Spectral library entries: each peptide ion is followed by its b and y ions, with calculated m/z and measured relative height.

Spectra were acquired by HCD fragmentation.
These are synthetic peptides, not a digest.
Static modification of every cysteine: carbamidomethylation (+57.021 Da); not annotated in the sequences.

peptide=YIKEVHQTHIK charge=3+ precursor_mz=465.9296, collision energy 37
147.113 100 y(1)
260.197 60 y(2)
277.155 13 b(2)
382.214 29 y(6)²⁺
397.256 31 y(3)
431.748 11 y(7)²⁺
496.270 16 y(8)²⁺
498.303 34 y(4)
534.292 18 b(4)
560.317 50 y(9)²⁺
568.796 5 b(9)²⁺
616.859 9 y(10)²⁺
626.362 30 y(5)
633.361 6 b(5)
763.421 44 y(6)
770.420 13 b(6)
862.489 27 y(7)
898.478 3 b(7)
991.532 32 y(8)
999.526 7 b(8)

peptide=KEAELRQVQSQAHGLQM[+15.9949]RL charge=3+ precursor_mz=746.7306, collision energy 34
132.102 8 y(1)
258.145 24 b(2)
288.203 13 y(2)
329.182 11 b(3)
364.208 5 b(6)²⁺
428.238 16 b(7)²⁺
435.238 5 y(3)
435.734 71 y(7)²⁺
458.225 8 b(4)
471.253 16 y(8)²⁺
477.772 21 b(8)²⁺
535.282 8 y(9)²⁺
541.801 34 b(9)²⁺
563.297 21 y(4)
571.309 24 b(5)
578.798 13 y(10)²⁺
585.317 37 b(10)²⁺
649.347 39 b(11)²⁺
684.865 39 b(12)²⁺
692.362 11 y(12)²⁺
727.410 18 b(6)
733.403 100 y(6)
753.395 42 b(13)²⁺
781.905 39 b(14)²⁺
838.447 29 b(15)²⁺
855.468 13 b(7)
870.461 47 y(7)
890.984 16 y(15)²⁺
902.477 34 b(16)²⁺
941.499 29 y(8)
954.537 24 b(8)
955.505 13 y(16)²⁺
991.023 34 y(17)²⁺
1055.545 26 y(18)²⁺
1082.595 16 b(9)
1169.627 13 b(10)
1297.686 13 b(11)
1368.723 24 b(12)

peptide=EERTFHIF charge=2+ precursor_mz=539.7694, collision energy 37
166.086 14 y(1)
279.170 12 y(2)
400.688 48 b(6)²⁺
415.194 6 b(3)
416.229 1 y(3)
457.230 4 b(7)²⁺
475.248 1 y(7)²⁺
516.241 11 b(4)
663.310 85 b(5)
800.369 100 b(6)

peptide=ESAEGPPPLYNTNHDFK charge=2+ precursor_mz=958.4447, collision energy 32
147.113 15 y(1)
217.082 17 b(2)
288.119 17 b(3)
294.181 37 y(2)
409.208 11 y(3)
546.267 15 y(4)
576.278 10 y(9)²⁺
624.804 21 y(10)²⁺
660.310 9 y(5)
673.330 83 y(11)²⁺
721.857 69 y(12)²⁺
750.367 19 y(13)²⁺
761.358 13 y(6)
875.401 28 y(7)
1038.464 33 y(8)
1151.548 16 y(9)
1248.601 74 y(10)
1345.654 100 y(11)
1442.706 36 y(12)
1499.728 24 y(13)
1628.770 7 y(14)